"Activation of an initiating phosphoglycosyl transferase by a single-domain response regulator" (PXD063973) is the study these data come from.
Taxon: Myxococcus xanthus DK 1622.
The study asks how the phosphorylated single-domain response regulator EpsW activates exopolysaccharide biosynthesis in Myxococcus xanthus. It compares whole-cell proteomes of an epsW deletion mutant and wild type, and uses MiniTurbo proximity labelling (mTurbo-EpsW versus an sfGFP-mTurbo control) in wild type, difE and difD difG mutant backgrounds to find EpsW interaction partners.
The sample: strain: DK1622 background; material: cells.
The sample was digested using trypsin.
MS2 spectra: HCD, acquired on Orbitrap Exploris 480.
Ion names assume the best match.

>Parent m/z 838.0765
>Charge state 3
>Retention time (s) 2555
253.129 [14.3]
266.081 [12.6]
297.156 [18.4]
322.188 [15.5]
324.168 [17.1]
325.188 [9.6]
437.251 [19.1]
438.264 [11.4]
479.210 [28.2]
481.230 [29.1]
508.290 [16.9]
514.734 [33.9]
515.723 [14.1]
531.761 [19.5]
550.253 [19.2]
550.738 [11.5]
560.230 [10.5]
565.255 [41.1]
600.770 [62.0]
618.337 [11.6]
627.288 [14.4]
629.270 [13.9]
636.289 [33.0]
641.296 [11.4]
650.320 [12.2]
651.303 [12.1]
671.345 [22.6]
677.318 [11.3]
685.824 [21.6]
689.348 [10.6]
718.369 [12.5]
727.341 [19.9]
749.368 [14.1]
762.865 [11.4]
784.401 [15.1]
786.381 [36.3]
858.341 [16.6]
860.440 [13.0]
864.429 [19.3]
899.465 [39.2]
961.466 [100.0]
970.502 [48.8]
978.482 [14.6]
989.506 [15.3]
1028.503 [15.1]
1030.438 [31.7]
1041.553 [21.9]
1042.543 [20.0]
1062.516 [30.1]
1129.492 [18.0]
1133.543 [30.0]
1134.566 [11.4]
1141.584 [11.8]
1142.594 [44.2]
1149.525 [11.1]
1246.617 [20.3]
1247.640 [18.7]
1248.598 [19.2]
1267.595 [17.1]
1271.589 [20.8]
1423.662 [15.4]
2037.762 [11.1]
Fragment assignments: 253.129: y2 +HP, 324.168: y3 +A, 437.251: y4 +L, 508.290: y5 +A, 671.345: y6 +Y, 786.381: y7 +D, 899.465: y8 +L, 970.502: y9 +A, 1041.553: y10 +A, 1142.594: y11 +T, 629.270: b6, 1030.438: b10, 1129.492: b11 +V, 1271.589: b13 +AA, 297.156: internal PAQ, 322.188: internal LAH
Ranking:
* ATPAQC(cam)SDAQVAAVTAALDYALAHP	99%
PTMs: carbamidomethylation on C6
Elemental formula: C108H170N30O37S
Calculated monoisotopic mass: 2511.2064 Da
Bonds covered: 14 of 24
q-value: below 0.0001
Protein match: Peptidase M14 domain-containing protein (MXAN_5214, Q1D1V7)
Organism: Myxococcus xanthus
Observed mass: 2511.208 Da
Residues whose order the peaks leave open: A1-C6, S7-Q10, H24-P25